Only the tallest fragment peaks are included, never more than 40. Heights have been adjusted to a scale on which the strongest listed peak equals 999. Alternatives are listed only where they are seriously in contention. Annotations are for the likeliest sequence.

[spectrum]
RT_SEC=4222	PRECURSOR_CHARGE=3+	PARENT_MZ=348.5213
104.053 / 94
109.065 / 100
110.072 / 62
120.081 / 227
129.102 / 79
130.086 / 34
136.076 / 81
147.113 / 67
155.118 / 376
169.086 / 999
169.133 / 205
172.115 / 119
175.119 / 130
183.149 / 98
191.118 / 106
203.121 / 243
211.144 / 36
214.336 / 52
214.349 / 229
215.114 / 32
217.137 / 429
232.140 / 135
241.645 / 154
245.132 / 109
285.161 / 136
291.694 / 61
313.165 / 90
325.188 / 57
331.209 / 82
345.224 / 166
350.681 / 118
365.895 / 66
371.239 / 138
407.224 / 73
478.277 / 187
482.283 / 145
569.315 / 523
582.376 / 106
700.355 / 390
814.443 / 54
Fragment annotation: 104.053 = immonium M; 110.072 = immonium H; 175.119 = y(1); 203.121 = a(2); 215.114 = y(2)-NH3; 232.140 = y(2); 241.645 = y(4) 2+; 285.161 = y(5) 2+; 345.224 = y(3); 350.681 = y(6) 2+; 407.224 = y(7) 2+; 482.283 = y(4); 569.315 = y(5); 700.355 = y(6)
Rank 1: VMLMSHLGR
Certainty: 70%
Other contenders: VMIMSHLGR, probability 25%
Precursor neutral mass: 1042.542 Da

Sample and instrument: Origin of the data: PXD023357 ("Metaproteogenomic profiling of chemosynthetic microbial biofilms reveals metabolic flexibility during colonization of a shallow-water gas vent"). The sample: organism: microbial mat metagenome (Epsilon- and Gammaproteobacteria); material: filamentous microbial biofilm; setting: shallow-water marine gas vent, about 3 m depth; extract: total protein, Laemmli buffer and urea, in-gel trypsin digest; method: label-free nanoLC-MS/MS, C18, Q Exactive HF, data-dependent acquisition. The digestion used trypsin.